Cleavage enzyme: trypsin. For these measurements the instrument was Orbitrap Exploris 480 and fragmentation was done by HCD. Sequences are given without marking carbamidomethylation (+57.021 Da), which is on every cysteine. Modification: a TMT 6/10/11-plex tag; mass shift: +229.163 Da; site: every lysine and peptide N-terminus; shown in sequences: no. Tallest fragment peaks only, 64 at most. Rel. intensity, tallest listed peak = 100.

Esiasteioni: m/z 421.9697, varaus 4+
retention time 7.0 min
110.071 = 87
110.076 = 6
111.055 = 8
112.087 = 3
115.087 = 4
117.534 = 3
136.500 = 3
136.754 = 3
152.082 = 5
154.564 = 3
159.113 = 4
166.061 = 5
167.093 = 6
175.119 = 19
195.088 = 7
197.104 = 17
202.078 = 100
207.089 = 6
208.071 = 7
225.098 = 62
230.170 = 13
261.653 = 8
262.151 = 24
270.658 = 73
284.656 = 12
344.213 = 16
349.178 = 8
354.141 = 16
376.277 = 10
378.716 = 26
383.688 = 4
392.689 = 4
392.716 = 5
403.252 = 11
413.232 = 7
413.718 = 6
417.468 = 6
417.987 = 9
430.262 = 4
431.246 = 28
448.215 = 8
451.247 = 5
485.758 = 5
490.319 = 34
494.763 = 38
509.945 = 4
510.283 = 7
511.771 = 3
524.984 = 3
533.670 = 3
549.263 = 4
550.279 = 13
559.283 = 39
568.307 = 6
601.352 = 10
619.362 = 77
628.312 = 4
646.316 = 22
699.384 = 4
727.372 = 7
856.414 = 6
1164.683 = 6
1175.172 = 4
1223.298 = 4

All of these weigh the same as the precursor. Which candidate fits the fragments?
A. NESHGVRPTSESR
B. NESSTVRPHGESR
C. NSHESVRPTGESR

Best fit: C
Per candidate, the matched b and y ions number 5 for A, 4 for B and 14 for C.

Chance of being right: 99%
Matched peaks: 110.07 is H immonium | 112.09 is R-NH3 immonium | 175.12 is y1 | 230.17 is intact tag | 262.15 is y2 | 284.66 is b3^2 | 344.21 is b1 | 349.18 is b4^2 | 354.14 is internal SHE | 383.69 is b5-H2O^2 | 392.69 is b5^2 | 403.25 is a2 | 413.23 is b2-H2O | 417.47 is p-H2O^4 | 431.25 is b2 | 448.22 is y4 | 451.25 is y8^2 | 485.76 is y9-H2O^2 | 494.76 is y9^2 | 549.26 is y5 | 550.28 is y10-H2O^2 | 559.28 is y10^2 | 568.31 is b3 | 628.31 is y6-H2O | 646.32 is y6